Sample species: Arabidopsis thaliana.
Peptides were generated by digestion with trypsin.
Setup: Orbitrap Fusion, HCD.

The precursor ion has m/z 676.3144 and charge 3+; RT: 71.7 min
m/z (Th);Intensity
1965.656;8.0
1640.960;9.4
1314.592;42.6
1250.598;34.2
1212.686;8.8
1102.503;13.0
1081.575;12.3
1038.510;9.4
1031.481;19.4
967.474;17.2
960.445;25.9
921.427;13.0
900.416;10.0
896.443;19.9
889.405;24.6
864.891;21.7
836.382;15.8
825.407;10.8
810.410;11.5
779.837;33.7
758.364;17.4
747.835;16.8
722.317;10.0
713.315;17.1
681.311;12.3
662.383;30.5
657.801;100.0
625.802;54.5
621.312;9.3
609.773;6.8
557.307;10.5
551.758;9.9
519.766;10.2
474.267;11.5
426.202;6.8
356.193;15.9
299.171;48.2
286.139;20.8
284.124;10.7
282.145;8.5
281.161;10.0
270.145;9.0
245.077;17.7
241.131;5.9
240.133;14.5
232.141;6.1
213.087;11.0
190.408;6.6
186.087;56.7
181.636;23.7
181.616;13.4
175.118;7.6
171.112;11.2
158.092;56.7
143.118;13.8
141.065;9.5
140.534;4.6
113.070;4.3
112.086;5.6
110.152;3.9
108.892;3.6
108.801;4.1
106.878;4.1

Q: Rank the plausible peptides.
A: NALGIDEPDAAAMHM(+15.99)EIGR
Match confidence: high

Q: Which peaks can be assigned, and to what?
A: 175.118 y1 +R, 232.141 y2 +G, 474.267 y4 +EI, 621.312 y5 +M(+15.99), 758.364 y6 +H, 889.405 y7 +M, 960.445 y8 +A, 1031.481 y9 +A, 1102.503 y10 +A, 551.758 y10 2+, 1314.592 y12 +PD, 657.801 y12 2+, 722.317 y13 2+ +E, 779.837 y14 2+ +D, 836.382 y15 2+ +I, 864.891 y16 2+ +G, 921.427 y17 2+ +L, 186.087 b2 +NA, 299.171 b3 +L, 356.193 b4 +G, 810.410 b8, 557.307 y5-CH4SO, 825.407 y7-CH4SO, 896.443 y8-CH4SO, 967.474 y9-CH4SO, 1038.510 y10-CH4SO, 1250.598 y12-CH4SO, 625.802 y12-CH4SO 2+, 713.315 y13-H2O 2+, 747.835 y14-CH4SO 2+, 281.161 b3-H2O, 282.145 b3-NH3, 158.092 a2, 143.118 internal LG-CO, 171.112 internal LG, 213.087 internal PD, 245.077 internal DE, 284.124 internal PDA, 286.139 internal GID, 426.202 internal PDAAA, 112.086 R-NH3 immonium